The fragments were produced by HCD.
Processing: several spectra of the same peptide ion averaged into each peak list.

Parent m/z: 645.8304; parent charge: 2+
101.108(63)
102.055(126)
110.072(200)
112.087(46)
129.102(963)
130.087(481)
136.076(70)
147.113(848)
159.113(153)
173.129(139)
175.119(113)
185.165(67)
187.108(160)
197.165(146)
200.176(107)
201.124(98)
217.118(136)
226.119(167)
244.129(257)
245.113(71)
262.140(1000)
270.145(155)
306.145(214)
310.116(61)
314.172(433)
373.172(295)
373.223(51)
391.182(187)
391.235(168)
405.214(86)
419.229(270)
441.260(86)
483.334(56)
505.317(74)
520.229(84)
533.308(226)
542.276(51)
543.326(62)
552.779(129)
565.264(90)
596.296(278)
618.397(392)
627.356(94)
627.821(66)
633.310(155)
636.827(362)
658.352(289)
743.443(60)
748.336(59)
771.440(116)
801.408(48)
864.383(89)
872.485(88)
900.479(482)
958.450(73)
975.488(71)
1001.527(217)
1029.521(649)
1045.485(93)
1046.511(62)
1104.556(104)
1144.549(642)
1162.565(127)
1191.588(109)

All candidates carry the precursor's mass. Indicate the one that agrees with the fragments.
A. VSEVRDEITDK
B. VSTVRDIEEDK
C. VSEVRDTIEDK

Candidate B.

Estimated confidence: very strong
What each peak is: 147.113 = y1, 262.140 = y2, 391.182 = y3, 520.229 = y4, 633.310 = y5, 748.336 = y6, 1104.556 = y9, 552.779 = y9 2+, 1191.588 = y10, 596.296 = y10 2+, 187.108 = b2, 543.326 = b5, 658.352 = b6, 771.440 = b7, 900.479 = b8, 1029.521 = b9, 1144.549 = b10, 129.102 = y1-H2O, 130.087 = y1-NH3, 244.129 = y2-H2O, 245.113 = y2-NH3, 373.172 = y3-H2O, 270.145 = b3-H2O, 159.113 = a2, 743.443 = a7, 872.485 = a8, 1001.527 = a9, 636.827 = parent-H2O 2+, 173.129 = internal-TV-CO, 201.124 = internal-TV, 101.108 = imm K, 102.055 = imm E, 112.087 = imm R-NH3